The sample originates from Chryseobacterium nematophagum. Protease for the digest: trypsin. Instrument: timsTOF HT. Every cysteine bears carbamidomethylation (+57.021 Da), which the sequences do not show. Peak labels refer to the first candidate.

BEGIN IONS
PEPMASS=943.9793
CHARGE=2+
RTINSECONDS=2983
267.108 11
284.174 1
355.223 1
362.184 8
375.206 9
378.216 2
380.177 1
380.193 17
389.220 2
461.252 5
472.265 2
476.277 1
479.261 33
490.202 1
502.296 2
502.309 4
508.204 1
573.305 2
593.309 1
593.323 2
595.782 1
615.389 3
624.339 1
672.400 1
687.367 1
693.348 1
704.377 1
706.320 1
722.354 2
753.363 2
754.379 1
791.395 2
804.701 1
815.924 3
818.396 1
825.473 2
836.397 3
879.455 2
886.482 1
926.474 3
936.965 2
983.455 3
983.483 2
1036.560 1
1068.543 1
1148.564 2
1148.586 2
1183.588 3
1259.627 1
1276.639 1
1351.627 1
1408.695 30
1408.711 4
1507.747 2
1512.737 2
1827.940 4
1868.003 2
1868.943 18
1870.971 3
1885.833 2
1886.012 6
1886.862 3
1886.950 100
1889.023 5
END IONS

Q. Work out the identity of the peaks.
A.
mz,ion
375.206,y3 +PMK
593.309,y5 +AF
722.354,y6 +E
836.397,y7 +N
983.455,y8 +F
1183.588,y10 +SL
1408.695,y12 +PQ
1507.747,y13 +V
754.379,y13++
879.455,y15++ +HI
267.108,b2 +EH
380.193,b3 +I
479.261,b4 +V
704.377,b6 +PQ
791.395,b7 +S
1512.737,b13
818.396,y7-H2O
362.184,b3-H2O
461.252,b4-H2O
886.482,b8-H2O
1148.564,b10-NH3
1276.639,b11-H2O
1886.950,parent
573.305,PQSLF internal

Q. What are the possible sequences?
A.
- EHIVPQSLFNEAFPMK (firm)

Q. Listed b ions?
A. b2, b3, b4, b6, b7 and b13.